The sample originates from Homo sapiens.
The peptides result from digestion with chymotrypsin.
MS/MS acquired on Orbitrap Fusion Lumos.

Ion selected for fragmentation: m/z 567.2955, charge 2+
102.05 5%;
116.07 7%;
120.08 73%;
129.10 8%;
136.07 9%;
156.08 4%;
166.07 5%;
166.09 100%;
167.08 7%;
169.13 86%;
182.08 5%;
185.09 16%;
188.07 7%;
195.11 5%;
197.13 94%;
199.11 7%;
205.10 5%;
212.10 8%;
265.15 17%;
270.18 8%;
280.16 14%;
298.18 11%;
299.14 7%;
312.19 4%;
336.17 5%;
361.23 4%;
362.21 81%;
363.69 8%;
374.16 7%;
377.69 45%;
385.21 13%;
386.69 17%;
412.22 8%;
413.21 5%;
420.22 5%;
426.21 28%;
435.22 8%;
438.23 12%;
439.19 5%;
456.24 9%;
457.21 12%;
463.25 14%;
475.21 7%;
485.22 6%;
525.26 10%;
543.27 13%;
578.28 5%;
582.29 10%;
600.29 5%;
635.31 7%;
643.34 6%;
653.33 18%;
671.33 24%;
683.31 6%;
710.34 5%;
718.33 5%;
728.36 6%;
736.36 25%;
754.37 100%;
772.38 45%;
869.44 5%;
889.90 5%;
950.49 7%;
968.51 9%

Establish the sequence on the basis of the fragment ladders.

Precursor neutral mass is 1132.576 Da (m/z 567.2955, charge state 2+).

y series | from C-terminus | start H2O + H+ (19.018):
y1 166.09: +147.07 = F
y2 265.15: +99.06 = V
y3 362.21: +97.06 = P
y4 463.25: +101.04 = T
Mass difference, last y ion to MH+: 670.33 = a stretch that the mass alone does not identify

b series, N-terminal end first, starting from the mass of a proton (1.007):
b2 185.09: +184.08 = a gap, perhaps P + S
b3 298.18: +113.09 = L/I
b4 385.21: +87.03 = S
b5 456.24: +71.03 = A
b6 543.27: +87.03 = S
b7 600.29: +57.02 = G
b8 671.33: +71.04 = A
b9 772.38: +101.05 = T
b10 869.44: +97.06 = P
b11 968.51: +99.07 = V
Delta mass, final b ion to full peptide (MH+ minus water): 147.06 = F

Putting the steps together: [184.08]LSASGATPVF. This is not a full sequence. Mass does not tell L from I, so L stands for either.

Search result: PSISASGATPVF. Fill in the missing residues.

184.08: PS, 184.085 by calculation
Total: 1132.576 Da calculated, 1132.576 Da from the precursor.

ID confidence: 99%
Explained peaks: 754.37 (b9-H2O); 166.09 (y1); 197.13 (int. PV); 169.13 (int. PV-CO); 362.21 (y3); 120.08 (imm. F); 772.38 (b9); 671.33 (b8); 653.33 (b8-H2O); 265.15 (y2); 185.09 (b2); 280.16 (b3-H2O); 463.25 (y4); 385.21 (b4); 543.27 (b6); 438.23 (b5-H2O); 298.18 (b3); 525.26 (b6-H2O); 582.29 (b7-H2O); 968.51 (b11); 456.24 (b5); 270.18 (a3); 199.11 (int. TP); 950.49 (b11-H2O); 167.08 (b2-H2O); 643.34 (a8); 600.29 (b7); 869.44 (b10)